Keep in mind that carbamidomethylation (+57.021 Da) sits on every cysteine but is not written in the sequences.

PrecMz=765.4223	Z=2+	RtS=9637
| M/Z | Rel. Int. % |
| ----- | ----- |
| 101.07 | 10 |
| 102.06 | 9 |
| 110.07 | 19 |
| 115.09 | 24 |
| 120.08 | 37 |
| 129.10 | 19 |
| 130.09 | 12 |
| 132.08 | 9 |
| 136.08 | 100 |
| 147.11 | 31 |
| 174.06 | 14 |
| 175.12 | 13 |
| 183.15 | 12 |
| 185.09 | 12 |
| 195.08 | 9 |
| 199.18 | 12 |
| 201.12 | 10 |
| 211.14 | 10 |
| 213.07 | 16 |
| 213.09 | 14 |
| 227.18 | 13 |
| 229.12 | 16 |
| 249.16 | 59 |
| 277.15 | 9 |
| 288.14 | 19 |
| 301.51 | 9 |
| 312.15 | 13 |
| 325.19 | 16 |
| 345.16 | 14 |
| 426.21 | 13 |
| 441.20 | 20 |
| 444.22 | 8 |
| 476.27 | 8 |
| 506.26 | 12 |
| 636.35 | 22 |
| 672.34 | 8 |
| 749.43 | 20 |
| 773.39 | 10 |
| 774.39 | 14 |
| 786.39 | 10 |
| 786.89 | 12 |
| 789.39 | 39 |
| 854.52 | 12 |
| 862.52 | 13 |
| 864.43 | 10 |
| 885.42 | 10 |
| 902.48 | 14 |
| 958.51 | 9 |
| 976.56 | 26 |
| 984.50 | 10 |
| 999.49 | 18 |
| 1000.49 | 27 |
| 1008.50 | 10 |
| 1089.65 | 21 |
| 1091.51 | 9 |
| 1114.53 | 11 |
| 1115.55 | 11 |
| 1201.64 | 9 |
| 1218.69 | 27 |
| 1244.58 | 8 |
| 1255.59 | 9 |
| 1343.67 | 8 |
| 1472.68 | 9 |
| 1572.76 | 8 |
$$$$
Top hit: DPVQ[Deamidated]LNLLYVQAR (near certain)
Modified residues: deamidation on Q4
Precursor error: +3.3 ppm
Share of listed intensity explained: 31%
Cleavages seen: 8 of 12
Precursor neutral mass: 1528.830 Da
Labelled peaks: 175.12 = y1 +R, 636.35 = y5, 749.43 = y6 +L, 862.52 = y7 +L, 976.56 = y8 +N, 1089.65 = y9 +L, 1218.69 = y10 +Q[Deamidated], 213.09 = b2 +DP, 312.15 = b3 +V, 441.20 = b4 +Q[Deamidated], 195.08 = b2-H2O, 185.09 = a2, 101.07 = Imm-Q, 136.08 = Imm-Y

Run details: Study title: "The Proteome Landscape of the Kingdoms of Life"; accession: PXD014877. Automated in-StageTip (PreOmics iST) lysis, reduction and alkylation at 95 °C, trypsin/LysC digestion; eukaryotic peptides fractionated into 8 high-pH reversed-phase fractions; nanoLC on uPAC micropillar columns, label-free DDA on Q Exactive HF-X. Recorded for this sample: organism: Gallus gallus; fraction: high-pH fraction 7. The sample was digested using trypsin. Precursor fragmentation: HCD.